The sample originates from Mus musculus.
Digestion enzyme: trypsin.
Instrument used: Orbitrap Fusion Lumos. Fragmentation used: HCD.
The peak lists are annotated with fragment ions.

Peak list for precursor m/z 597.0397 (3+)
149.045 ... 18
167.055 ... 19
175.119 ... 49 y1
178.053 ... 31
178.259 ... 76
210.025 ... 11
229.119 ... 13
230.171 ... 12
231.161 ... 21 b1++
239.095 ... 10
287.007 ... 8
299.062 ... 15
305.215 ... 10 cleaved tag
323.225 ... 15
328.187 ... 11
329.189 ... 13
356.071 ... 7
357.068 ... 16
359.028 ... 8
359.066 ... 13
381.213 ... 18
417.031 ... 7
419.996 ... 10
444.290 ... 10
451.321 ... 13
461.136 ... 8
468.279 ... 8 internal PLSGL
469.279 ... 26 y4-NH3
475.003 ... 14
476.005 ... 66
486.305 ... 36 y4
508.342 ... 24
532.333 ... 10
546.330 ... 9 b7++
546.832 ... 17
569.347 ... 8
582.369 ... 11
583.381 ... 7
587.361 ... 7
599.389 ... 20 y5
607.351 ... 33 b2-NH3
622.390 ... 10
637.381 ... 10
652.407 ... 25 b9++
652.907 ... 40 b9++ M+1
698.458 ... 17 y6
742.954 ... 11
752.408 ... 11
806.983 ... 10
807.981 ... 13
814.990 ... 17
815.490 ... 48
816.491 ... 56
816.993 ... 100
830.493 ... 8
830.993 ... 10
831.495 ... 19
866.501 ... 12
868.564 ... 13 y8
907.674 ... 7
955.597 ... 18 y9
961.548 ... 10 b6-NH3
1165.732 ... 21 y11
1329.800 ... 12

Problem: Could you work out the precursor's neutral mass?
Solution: 1788.097 Da = 3 × (m/z − 1.00728).

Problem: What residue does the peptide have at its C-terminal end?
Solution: It is arginine (R).

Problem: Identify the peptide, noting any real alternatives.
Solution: (tmtpro)-RYPLSGLVLPTLR
Confidence: 99%

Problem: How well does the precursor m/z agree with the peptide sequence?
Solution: By calculation the m/z is 597.0388, which means an error of +1.5 ppm.

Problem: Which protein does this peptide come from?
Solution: Alkyldihydroxyacetonephosphate synthase, peroxisomal (Agps, Q8C0I1), residues 104 to 116.